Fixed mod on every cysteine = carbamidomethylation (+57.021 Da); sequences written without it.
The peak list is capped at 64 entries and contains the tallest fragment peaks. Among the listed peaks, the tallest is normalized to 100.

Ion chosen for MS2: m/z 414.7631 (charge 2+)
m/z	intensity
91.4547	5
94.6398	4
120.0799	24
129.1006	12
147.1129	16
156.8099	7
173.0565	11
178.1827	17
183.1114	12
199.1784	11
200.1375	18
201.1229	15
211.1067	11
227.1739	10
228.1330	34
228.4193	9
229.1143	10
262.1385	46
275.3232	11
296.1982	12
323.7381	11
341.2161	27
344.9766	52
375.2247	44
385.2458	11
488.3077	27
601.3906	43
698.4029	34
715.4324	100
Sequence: INLLLDK
Posterior probability: 0.98
Modifications: none; Elemental formula: C38H69N9O11; Mass error: -0.0 ppm; Share of listed intensity explained: 67%; Order taken from the database: none
Labelled peaks:
129.10: y1-H2O
147.11: y1
199.18: int. LL-CO
200.14: a2
211.11: b2-NH3
227.17: int. LL
228.13: b2
262.14: y2
341.22: b3
375.22: y3
488.31: y4
601.39: y5
698.40: y6-NH3
715.43: y6

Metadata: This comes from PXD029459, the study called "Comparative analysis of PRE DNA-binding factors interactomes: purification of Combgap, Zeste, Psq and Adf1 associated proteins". Taxonomy: Drosophila melanogaster. Proteolytic enzyme: trypsin. The spectra were recorded on Orbitrap Fusion Lumos.